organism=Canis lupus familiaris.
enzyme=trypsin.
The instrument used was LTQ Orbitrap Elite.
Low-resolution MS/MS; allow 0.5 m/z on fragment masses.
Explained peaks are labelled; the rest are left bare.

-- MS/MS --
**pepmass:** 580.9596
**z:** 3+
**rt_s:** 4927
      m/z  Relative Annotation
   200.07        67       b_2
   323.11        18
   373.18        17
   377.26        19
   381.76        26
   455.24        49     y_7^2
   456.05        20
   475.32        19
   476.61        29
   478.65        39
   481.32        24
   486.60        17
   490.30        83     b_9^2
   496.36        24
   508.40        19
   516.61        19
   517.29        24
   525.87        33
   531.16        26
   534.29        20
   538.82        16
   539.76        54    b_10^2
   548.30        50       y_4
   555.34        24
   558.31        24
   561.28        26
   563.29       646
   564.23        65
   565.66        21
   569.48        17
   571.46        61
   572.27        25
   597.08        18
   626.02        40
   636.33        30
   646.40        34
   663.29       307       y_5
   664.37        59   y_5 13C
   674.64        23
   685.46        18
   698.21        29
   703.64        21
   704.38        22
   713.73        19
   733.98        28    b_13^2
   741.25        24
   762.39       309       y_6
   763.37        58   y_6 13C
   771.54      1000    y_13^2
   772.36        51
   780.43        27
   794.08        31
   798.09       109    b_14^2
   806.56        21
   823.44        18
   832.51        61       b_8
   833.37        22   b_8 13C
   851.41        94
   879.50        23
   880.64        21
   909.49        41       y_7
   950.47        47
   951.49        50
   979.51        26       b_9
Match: AKPPPPDEFVDC(+57.02)LQK
Certainty: 0.99
Chemical formula: C78H121N19O24S | Theoretical neutral mass: 1739.8553 Da | Backbone bonds with an ion: 7 of 14 | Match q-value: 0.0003